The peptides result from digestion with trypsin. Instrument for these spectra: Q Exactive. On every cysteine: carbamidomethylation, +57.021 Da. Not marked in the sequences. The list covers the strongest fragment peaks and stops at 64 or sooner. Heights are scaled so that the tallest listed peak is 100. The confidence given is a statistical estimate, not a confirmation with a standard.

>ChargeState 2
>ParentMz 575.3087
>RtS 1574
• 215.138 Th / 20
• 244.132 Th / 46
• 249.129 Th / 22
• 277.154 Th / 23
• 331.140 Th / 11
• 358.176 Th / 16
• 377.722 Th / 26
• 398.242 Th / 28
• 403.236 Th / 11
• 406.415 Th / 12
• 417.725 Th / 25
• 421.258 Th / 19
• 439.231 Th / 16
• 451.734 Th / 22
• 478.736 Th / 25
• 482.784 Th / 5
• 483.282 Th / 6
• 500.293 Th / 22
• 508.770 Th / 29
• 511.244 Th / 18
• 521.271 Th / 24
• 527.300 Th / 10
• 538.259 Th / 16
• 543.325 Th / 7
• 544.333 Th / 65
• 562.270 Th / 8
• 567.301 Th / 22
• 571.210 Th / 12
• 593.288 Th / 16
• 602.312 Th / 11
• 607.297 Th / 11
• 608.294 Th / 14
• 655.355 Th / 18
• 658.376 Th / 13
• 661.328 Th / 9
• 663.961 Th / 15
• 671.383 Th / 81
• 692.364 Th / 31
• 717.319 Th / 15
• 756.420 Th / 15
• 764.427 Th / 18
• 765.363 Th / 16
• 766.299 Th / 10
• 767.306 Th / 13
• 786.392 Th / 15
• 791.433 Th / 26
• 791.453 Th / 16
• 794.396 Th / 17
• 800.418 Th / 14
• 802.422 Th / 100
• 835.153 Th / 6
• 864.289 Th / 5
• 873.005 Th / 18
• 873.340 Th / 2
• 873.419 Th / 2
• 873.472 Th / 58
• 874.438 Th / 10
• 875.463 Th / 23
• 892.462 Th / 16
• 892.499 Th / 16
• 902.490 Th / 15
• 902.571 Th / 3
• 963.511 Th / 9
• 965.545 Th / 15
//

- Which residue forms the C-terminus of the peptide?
  Arginine, written R.

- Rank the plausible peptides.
    YLAMQPGITR 99%

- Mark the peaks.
  b2 (277.154) | y5 (543.325) | b5 (607.297) | y6 (671.383) | y7 (802.422) | b8 (874.438)

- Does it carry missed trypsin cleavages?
  Zero.

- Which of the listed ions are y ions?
  y5, y6 and y7.

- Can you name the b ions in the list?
  b2, b5 and b8.

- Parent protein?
  Ferroxidase-like protein (FOX1, Q8LL91), residues 123 to 132.